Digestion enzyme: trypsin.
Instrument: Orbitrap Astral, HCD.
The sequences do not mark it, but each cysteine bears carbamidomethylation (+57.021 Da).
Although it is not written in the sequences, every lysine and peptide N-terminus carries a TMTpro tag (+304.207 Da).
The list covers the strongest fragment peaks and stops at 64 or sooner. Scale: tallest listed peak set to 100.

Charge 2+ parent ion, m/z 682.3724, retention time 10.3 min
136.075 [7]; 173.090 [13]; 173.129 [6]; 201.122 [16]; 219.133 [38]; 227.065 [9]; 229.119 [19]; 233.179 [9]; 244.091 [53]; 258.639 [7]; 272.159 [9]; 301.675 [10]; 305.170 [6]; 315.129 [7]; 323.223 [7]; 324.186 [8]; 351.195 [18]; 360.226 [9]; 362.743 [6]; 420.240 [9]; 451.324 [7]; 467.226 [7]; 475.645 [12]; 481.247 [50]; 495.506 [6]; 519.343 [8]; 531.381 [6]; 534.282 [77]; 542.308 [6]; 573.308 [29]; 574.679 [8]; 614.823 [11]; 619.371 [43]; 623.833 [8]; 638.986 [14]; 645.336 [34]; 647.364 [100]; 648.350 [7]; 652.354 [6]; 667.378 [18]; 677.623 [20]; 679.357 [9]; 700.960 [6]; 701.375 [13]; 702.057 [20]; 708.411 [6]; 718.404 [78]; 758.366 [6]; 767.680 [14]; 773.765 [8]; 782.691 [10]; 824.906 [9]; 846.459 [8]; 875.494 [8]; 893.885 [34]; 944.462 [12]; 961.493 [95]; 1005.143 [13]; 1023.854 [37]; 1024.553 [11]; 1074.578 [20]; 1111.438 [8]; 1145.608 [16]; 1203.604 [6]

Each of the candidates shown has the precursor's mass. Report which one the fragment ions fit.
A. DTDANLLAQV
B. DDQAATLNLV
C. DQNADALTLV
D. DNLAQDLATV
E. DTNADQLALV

Candidate D: DNLAQDLATV. b and y ions matched: 1 for A, 1 for B, 1 for C, 9 for D and 1 for E.

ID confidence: almost certain
Fragment assignments: 173.090 int(AT) | 201.122 y2-H2O | 219.133 y2 | 229.119 int(DL) | 244.091 int(QD) | 272.159 y3-H2O | 315.129 int(AQD) | 420.240 b1 | 534.282 b2 | 619.371 a3 | 647.364 b3 | 701.375 b4-NH3 | 718.404 b4 | 846.459 b5 | 944.462 b6-NH3 | 961.493 b6 | 1074.578 b7 | 1145.608 b8